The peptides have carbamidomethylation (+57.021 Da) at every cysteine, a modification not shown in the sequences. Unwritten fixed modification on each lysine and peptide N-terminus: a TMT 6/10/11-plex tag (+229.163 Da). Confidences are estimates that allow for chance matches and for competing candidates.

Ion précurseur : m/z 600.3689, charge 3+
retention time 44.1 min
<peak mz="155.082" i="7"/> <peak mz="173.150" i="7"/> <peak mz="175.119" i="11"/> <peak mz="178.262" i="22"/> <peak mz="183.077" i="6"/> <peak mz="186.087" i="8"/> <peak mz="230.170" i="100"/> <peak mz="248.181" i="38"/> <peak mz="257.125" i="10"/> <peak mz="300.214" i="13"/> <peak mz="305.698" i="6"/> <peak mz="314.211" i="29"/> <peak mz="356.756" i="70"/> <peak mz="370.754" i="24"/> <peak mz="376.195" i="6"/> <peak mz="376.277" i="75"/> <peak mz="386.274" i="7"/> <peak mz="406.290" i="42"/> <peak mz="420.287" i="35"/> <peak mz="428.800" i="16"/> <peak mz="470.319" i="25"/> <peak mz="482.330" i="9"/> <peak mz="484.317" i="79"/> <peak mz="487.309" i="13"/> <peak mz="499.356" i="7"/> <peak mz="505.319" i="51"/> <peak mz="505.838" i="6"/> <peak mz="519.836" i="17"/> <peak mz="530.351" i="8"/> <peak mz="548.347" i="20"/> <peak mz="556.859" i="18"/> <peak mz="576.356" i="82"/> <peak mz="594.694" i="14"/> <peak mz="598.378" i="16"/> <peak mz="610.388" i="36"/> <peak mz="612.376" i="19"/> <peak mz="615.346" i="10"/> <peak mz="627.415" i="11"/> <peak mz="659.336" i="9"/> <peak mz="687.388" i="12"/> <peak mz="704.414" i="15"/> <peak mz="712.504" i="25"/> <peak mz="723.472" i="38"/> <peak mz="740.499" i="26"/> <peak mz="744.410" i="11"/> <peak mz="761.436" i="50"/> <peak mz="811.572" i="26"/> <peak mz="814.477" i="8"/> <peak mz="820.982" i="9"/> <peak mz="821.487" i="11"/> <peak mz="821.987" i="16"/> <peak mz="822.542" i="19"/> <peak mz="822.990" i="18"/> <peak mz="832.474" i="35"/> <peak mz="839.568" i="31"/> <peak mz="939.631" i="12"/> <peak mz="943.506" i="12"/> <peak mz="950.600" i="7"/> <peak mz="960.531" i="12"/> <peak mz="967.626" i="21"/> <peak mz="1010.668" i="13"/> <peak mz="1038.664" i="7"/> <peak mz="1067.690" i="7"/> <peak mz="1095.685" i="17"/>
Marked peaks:
- 186.087: GQ internal
- 230.170: intact tag
- 257.125: QAG internal
- 305.698: b3-NH3^2+
- 314.211: b3^2+
- 370.754: b4^2+
- 376.277: y1
- 386.274: b1
- 420.287: b5^2+
- 482.330: b2-NH3
- 484.317: b6^2+
- 487.309: y2-H2O
- 499.356: b2
- 505.319: y2
- 519.836: b7^2+
- 548.347: b8^2+
- 576.356: y3
- 594.694: p-NH3^3+
- 610.388: b3-NH3
- 612.376: b9^2+
- 627.415: b3
- 687.388: y4-NH3
- 704.414: y4
- 712.504: a4
- 723.472: b4-NH3
- 740.499: b4
- 744.410: y5-NH3
- 761.436: y5
- 811.572: a5
- 822.542: b5-NH3
- 832.474: y6
- 839.568: b5
- 939.631: a6
- 943.506: y7-NH3
- 950.600: b6-NH3
- 960.531: y7
- 967.626: b6
- 1010.668: a7
- 1038.664: b7
- 1067.690: a8
- 1095.685: b8
Interpretation: RLQLVQAGQAEK
Posterior probability: 99%
PTMs: only the fixed ones | Chemical formula: C73[13C]8H141N21[15N]2O22 | Precursor error: +1.0 ppm | Backbone bonds with an ion: 11 of 11 | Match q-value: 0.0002 | Protein: Phenylalanine--tRNA ligase alpha subunit (Farsa, G3HCX7) | Position in protein: 139-150

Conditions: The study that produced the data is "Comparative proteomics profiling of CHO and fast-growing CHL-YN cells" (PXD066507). The biological source of the sample is Cricetulus griseus. Conditions of this sample: tmt channels: CHO-K1-IgG cells, CHL-YN-IgG cells, lung tissue (triplicates); fraction: 12. Enzyme used for proteolysis: trypsin. Precursors were fragmented using HCD; instrument: Orbitrap Fusion Lumos.